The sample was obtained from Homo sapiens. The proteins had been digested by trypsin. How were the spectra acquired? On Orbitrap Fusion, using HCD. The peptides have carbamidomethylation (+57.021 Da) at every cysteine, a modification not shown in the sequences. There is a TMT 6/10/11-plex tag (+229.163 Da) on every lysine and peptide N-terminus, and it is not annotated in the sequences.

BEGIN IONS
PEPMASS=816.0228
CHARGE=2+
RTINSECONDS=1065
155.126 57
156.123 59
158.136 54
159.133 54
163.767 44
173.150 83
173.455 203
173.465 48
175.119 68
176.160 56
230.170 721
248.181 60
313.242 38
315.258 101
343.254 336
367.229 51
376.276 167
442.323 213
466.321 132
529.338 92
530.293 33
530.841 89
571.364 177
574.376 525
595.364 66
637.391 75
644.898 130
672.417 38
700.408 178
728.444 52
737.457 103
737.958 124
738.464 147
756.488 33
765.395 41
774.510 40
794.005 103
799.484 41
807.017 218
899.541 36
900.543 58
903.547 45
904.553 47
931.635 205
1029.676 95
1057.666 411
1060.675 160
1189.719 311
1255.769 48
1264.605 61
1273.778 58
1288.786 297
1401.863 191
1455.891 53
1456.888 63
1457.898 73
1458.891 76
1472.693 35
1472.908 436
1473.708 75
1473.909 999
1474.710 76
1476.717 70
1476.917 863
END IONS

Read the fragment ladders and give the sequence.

The neutral mass of the precursor (m/z 816.0228, 2+) is 1630.031 Da.

From a start of water plus a proton (19.018), the y ions read from the C-terminal end:
y1 376.276: +357.258 = K(+229.16)
y3 574.376: +198.100 = tentatively P + T, order unknown
y4 931.635: +357.259 = K(+229.16)
y5 1060.675: +129.040 = E
y6 1189.719: +129.044 = E
y7 1288.786: +99.067 = V
Beyond the last y ion, up to the whole peptide (MH+): 342.25 = L/I with the terminal +229.16

The b series goes from the N-terminus, and its starting value is a proton (1.007):
b1 343.254: +342.247 = L/I with the terminal +229.16
b2 442.323: +99.069 = V
b3 571.364: +129.041 = E
b4 700.408: +129.044 = E
b5 1057.666: +357.258 = K(+229.16)
b7 1255.769: +198.103 = tentatively P + T, order unknown
MH+ - H2O - last b ion: 357.26 = K(+229.16)

What the steps support is LVEEK<198.103>K; they leave the rest open. Any L could be I.

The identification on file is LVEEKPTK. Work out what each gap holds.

198.103 Da is PT, whose residues add up to 198.100.
The whole peptide comes to 1630.027 Da, against 1630.031 measured.

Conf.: 99%
Peak labels:
230.17  cleaved tag
315.26  a1+
343.25  b1+
376.28  y1+
442.32  b2+
466.32  y4++
529.34  b5++
530.84  y5++
571.36  b3+
574.38  y3+
595.36  y6++
644.90  y7++
672.42  a4+
700.41  b4+
807.02  precursor-H2O++
931.64  y4+
1029.68  a5+
1057.67  b5+
1060.68  y5+
1189.72  y6+
1255.77  b7+
1288.79  y7+